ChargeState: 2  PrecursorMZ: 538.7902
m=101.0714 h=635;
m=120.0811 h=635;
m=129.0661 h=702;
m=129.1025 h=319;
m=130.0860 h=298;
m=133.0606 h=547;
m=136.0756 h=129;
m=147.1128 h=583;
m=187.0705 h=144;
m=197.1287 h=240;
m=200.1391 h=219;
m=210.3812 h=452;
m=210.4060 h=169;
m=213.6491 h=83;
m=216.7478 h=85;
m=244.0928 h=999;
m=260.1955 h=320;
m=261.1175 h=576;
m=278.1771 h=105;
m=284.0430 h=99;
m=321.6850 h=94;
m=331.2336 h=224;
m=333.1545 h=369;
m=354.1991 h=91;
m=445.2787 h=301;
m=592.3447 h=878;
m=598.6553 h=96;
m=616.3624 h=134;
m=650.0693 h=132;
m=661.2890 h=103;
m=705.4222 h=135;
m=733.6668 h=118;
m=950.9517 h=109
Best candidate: GADQIFNALK
Reliability: secure
Alternatives: n/a
Formula: C48H77N13O15 | Error: -0.3 ppm | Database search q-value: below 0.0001 | Protein's organism: Bacillus subtilis | Neutral mass: 1075.566 Da | Residues the ladder does not order: G1-A2
Interpreted peaks:
m/z 147.1128: y1
m/z 260.1955: y2
m/z 331.2336: y3
m/z 445.2787: y4
m/z 592.3447: y5
m/z 705.4222: y6
m/z 129.0661: b2
m/z 244.0928: b3
m/z 129.1025: y1-18
m/z 130.0860: y1-17
m/z 101.0714: a2
m/z 187.0705: int AD
m/z 333.1545: int FNA
m/z 120.0811: Imm-F

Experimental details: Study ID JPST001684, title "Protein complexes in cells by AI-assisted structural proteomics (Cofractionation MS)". Taxonomy: Bacillus subtilis subsp. subtilis str. 168. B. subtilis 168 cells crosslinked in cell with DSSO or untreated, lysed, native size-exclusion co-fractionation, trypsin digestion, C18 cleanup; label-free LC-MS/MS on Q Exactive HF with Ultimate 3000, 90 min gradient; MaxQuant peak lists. Conditions of this sample: strain: 168. Enzymatic digestion was performed using trypsin.